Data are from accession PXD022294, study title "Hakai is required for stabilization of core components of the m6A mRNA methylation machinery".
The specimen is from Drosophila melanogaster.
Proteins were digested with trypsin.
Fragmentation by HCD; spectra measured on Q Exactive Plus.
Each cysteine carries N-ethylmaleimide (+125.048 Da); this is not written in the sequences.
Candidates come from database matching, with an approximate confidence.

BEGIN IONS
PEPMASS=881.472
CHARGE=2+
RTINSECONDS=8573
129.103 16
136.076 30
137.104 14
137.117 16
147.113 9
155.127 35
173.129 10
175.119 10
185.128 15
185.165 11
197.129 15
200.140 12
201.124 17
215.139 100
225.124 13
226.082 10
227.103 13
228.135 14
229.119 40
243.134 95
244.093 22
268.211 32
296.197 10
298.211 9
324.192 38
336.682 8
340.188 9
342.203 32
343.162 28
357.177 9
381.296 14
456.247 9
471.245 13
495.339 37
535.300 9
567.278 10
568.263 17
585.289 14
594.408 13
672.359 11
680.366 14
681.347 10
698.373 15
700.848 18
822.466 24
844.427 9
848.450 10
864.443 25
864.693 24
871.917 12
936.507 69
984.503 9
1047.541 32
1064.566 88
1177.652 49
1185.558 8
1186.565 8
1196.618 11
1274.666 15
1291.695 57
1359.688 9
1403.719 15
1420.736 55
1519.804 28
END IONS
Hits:
1. EIVENLQNCVNLLK[Label:13C(6)15N(2)] - near certain
Modified residues: a heavy SILAC label on K14; Calculated monoisotopic mass: 1760.9222 Da; Share of listed intensity explained: 77%; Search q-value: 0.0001; Species: Drosophila melanogaster; Residues whose order the peaks leave open: E1-I2
Peaks accounted for: 137.117: y1-H2O | 155.127: y1 | 200.140: int NL-CO | 201.124: int VE-CO | 215.139: a2 | 225.124: b2-H2O | 226.082: int EN-H2O | 228.135: int NL | 229.119: int VE | 243.134: b2 | 244.093: int EN | 268.211: y2 | 324.192: b3-H2O | 342.203: b3 | 343.162: int VEN | 357.177: int ENL | 381.296: y3 | 456.247: int IVEN | 471.245: b4 | 495.339: y4 | 567.278: b5-H2O | 568.263: b5-NH3 | 585.289: b5 | 594.408: y5 | 680.366: b6-H2O | 681.347: b6-NH3 | 698.373: b6 | 822.466: y6 | 936.507: y7 | 1047.541: y8-NH3 | 1064.566: y8 | 1177.652: y9 | 1274.666: y10-NH3 | 1291.695: y10 | 1403.719: y11-NH3 | 1420.736: y11 | 1519.804: y12